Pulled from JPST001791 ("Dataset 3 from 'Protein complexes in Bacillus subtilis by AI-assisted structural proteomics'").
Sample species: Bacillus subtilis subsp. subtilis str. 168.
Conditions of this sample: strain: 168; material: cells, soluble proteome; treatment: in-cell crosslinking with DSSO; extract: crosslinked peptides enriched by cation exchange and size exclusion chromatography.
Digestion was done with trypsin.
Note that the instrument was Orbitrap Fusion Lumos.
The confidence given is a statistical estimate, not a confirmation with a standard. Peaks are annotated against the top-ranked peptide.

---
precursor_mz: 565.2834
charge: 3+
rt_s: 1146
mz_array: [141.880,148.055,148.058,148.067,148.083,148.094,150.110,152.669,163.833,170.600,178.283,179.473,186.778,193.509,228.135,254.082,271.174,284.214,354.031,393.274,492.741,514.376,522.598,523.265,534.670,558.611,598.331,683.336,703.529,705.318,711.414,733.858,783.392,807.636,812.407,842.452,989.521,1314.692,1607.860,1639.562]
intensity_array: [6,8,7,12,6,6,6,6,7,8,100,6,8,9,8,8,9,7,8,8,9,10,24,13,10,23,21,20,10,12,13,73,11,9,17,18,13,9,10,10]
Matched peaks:
228.135 b3
522.598 y14+++
598.331 y6
683.336 y12++
705.318 b7
711.414 y7
733.858 y13++
783.392 y14++
842.452 y8
989.521 y9
Possible sequences: {"AGVTDNFFMIGGHSLK": 0.90}
Calculated mass: 1692.8294 Da; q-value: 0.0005; Source protein: Surfactin synthase subunit 2 (srfAB, Q04747); Location: 986-1001; Taxon: Bacillus subtilis; Residues the ladder does not order: A1-G2, D5-F7, G11-K16